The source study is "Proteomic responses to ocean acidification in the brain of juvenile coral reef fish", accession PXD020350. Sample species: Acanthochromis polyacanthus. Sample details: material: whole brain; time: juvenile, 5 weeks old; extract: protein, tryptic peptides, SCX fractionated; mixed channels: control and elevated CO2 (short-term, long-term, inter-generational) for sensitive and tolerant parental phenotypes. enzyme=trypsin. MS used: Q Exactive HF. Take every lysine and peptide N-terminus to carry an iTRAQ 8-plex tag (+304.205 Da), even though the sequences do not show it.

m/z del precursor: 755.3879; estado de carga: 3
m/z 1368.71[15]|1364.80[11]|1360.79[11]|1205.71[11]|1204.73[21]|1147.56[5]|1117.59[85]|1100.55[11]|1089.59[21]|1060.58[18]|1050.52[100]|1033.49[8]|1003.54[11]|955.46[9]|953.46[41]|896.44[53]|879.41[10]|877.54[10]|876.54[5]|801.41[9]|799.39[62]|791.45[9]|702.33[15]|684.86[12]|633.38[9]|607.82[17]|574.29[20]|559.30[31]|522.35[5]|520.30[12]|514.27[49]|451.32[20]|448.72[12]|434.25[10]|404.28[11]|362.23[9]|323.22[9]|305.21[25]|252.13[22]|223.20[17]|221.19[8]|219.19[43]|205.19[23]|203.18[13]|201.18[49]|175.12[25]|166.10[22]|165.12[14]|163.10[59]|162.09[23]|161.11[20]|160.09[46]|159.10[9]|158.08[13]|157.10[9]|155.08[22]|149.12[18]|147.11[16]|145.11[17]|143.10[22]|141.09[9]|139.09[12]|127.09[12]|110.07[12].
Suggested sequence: VREEGQGGPPGPPGMPAGNR (99%)
Modified residues: only the fixed ones
Monoisotopic mass: 2263.1435 Da
Precursor error: -0.7 ppm
Matched intensity: 53%
Bond coverage: 11 of 19
Protein's organism: Acanthochromis polyacanthus
Order not shown by the fragments: R2-Q6, G14-M15, P16-N19
Peak assignments: {"int(GP-CO)": 127.09, "int(GP)": 155.08, "y1": 175.12, "int(GPP)": 252.13, "intact tag": 305.21, "b1": 404.28, "y9(2+)": 448.72, "y5": 514.27, "b8(2+)": 559.30, "y12(2+)": 574.29, "b9(2+)": 607.82, "b11(2+)": 684.86, "y7": 702.33, "y8": 799.39, "b14-H2O(2+)": 801.41, "y9-NH3": 879.41, "y9": 896.44, "y10": 953.46, "b6": 1003.54, "y11-NH3": 1033.49, "y11": 1050.52, "b7": 1060.58, "a8": 1089.59, "b8-NH3": 1100.55, "b8": 1117.59, "y12": 1147.56, "b11": 1368.71}